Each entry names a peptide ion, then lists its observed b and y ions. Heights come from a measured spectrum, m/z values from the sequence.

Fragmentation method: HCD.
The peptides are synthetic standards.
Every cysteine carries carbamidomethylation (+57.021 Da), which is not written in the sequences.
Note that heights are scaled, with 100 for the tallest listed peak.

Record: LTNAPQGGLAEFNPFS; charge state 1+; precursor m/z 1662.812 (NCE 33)
215.139   10 <b2>
253.118   21 <y2>
329.182   38 <b3>
350.171   100 <y3>
400.219   88 <b4>
464.214   37 <y4>
497.272   21 <b5>
625.330   67 <b6>
682.352   17 <b7>
739.373   42 <b8>
852.457   52 <b9>
923.495   29 <b10>
1052.537   23 <b11>
1199.605   19 <b12>
1263.600   50 <y12>

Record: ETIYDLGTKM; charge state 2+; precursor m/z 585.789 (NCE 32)
150.058   18 <y1>
231.098   22 <b2>
278.153   28 <y2>
379.201   10 <y3>
436.222   44 <y4>
549.307   47 <y5>
664.333   67 <y6>
827.397   100 <y7>
940.481   37 <y8>
1041.529   8 <y9>

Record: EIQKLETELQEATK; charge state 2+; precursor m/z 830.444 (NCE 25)
147.113   8 <y1>
243.134   7 <b2>
248.160   23 <y2>
319.198   20 <y3>
371.193   24 <b3>
448.240   8 <y4>
499.287   18 <b4>
576.299   16 <y5>
612.372   30 <b5>
645.351   25 <y11^2+>
689.383   17 <y6>
709.380   48 <y12^2+>
741.414   23 <b6>
818.425   10 <y7>
842.462   6 <b7>
919.473   42 <y8>
971.504   8 <b8>
1048.516   80 <y9>
1161.600   100 <y10>
1212.647   5 <b10>
1289.695   47 <y11>
1341.690   7 <b11>
1412.727   8 <b12>

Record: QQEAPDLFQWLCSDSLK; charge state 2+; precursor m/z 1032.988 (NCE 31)
147.113   8 <y1>
257.124   24 <b2>
260.197   4 <y2>
347.229   17 <y3>
386.167   24 <b3>
457.204   10 <b4>
462.256   3 <y4>
549.288   23 <y5>
709.319   57 <y6>
782.368   4 <b7>
804.890   20 <y13^2+>
822.403   45 <y7>
840.409   6 <y14^2+>
1008.482   55 <y8>
1136.541   34 <y9>
1283.609   46 <y10>
1396.693   21 <y11>
1511.720   10 <y12>
1608.773   100 <y13>
1679.810   22 <y14>
1808.852   14 <y15>

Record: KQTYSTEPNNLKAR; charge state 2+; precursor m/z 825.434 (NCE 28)
257.161   25 <b2>
697.357   12 <y12^2+>
761.386   50 <y13^2+>
812.474   100 <y7>
838.394   25 <b7>
941.516   25 <y8>
1042.564   38 <y9>
1129.596   50 <y10>
1292.659   38 <y11>
1393.707   62 <y12>

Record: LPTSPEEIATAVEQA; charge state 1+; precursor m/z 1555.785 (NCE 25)
399.224   3 <b4>
618.309   4 <y6>
625.319   8 <b6>
689.346   5 <y7>
754.362   51 <b7>
802.430   6 <y8>
867.446   68 <b8>
938.483   52 <b9>
1039.531   32 <b10>
1060.516   3 <y10>
1110.568   69 <b11>
1157.568   29 <y11>
1209.636   100 <b12>
1244.600   9 <y12>
1338.679   57 <b13>
1442.701   10 <y14>
1466.737   42 <b14>

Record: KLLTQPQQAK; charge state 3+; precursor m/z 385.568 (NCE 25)
147.113   5 <y1>
218.150   5 <y2>
242.186   5 <b2>
286.164   47 <y5^2+>
346.208   13 <y3>
355.270   17 <b3>
456.318   17 <b4>
474.267   10 <y4>
571.320   100 <y5>
584.377   7 <b5>
681.429   1 <b6>

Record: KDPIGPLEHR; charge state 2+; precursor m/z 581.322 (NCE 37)
175.119   100 <y1>
244.129   35 <b2>
312.178   47 <y2>
341.182   12 <b3>
441.220   6 <y3>
454.266   18 <b4>
459.761   6 <y8^2+>
651.357   35 <y5>
708.379   100 <y6>
821.463   12 <y7>
918.516   24 <y8>

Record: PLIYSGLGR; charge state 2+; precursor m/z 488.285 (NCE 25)
211.144   75 <b2>
324.228   22 <b3>
383.216   1 <y7^2+>
402.246   9 <y4>
487.292   5 <b4>
489.278   25 <y5>
574.324   2 <b5>
652.341   74 <y6>
765.425   100 <y7>
878.509   23 <y8>

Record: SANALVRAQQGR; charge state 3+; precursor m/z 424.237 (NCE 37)
159.076   27 <b2>
175.119   19 <y1>
232.140   6 <y2>
273.119   6 <b3>
344.156   2 <b4>
358.202   13 <y6^2+>
360.199   11 <y3>
407.736   49 <y7^2+>
464.278   40 <y8^2+>
488.258   7 <y4>
499.796   51 <y9^2+>
548.797   19 <b11^2+>
556.818   100 <y10^2+>
559.295   30 <y5>
592.336   13 <y11^2+>
911.506   5 <b9>

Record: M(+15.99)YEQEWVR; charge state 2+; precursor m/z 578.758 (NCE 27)
175.119   37 <y1>
274.187   27 <y2>
311.106   45 <b2>
359.188   1 <y5^2+>
423.709   1 <y6^2+>
440.149   38 <b3>
460.267   39 <y3>
505.241   3 <y7^2+>
568.207   7 <b4>
589.309   39 <y4>
697.250   7 <b5>
717.368   75 <y5>
846.410   100 <y6>
883.329   2 <b6>
982.398   2 <b7>
1009.474   24 <y7>

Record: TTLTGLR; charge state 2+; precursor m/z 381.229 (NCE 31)
203.103   23 <b2>
288.203   2 <y2>
345.224   22 <y3>
446.272   77 <y4>
559.356   100 <y5>
660.404   16 <y6>

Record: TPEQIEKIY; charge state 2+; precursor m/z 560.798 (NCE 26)
182.081   67 <y1>
199.108   25 <b2>
295.165   34 <y2>
328.150   14 <b3>
413.719   17 <b7^2+>
423.260   18 <y3>
456.209   17 <b4>
461.748   19 <y7^2+>
470.261   70 <b8^2+>
510.274   100 <y8^2+>
552.303   42 <y4>
569.293   29 <b5>
665.387   24 <y5>
698.336   47 <b6>
793.445   21 <y6>
826.430   99 <b7>
922.488   34 <y7>
939.515   59 <b8>
1019.541   6 <y8>

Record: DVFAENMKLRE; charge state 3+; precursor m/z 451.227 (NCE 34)
148.060   6 <y1>
215.103   45 <b2>
304.162   16 <y2>
395.716   26 <y6^2+>
417.246   29 <y3>
460.237   32 <y7^2+>
495.755   100 <y8^2+>
545.341   29 <y4>
569.290   94 <y9^2+>
676.381   19 <y5>
790.424   35 <y6>
919.467   29 <y7>
990.504   10 <y8>